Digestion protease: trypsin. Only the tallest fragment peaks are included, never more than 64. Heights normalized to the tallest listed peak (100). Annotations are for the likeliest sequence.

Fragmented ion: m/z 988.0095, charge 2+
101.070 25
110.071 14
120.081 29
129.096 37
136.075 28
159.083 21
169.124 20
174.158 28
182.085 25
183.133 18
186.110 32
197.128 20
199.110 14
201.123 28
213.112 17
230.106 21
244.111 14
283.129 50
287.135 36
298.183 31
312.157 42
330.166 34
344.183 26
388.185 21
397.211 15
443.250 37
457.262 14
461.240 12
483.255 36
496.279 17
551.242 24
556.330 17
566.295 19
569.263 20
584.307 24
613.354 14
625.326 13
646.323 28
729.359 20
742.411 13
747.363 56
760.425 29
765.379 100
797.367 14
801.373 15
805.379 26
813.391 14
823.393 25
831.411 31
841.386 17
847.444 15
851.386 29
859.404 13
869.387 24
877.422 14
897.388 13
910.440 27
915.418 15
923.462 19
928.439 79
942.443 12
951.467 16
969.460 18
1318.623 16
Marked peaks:
283.13 y2
569.26 y5
765.38 y7
928.44 y8
201.12 b2
330.17 b3
443.25 b4
556.33 b5
613.35 b6
760.43 b7
847.44 b8
551.24 y5-H2O
747.36 y7-H2O
910.44 y8-H2O
312.16 b3-H2O
742.41 b7-H2O
197.13 int PV
287.14 int TGQ
344.18 int TEL
388.19 int TGQT
461.24 int TVYP
483.26 int PVTGQ
584.31 int PVTGQT
101.07 imm(Q)
120.08 imm(F)
136.08 imm(Y)
Peptide call: VTELLGFSTVYPVTGQTY
Posterior probability: 0.99
Alternative assignments: none
Calculated mass: 1973.9986 Da
Matched intensity: 53%
Backbone bonds with an ion: 11 of 17
Precursor neutral mass: 1974.004 Da
Termini: one end was not made by the enzyme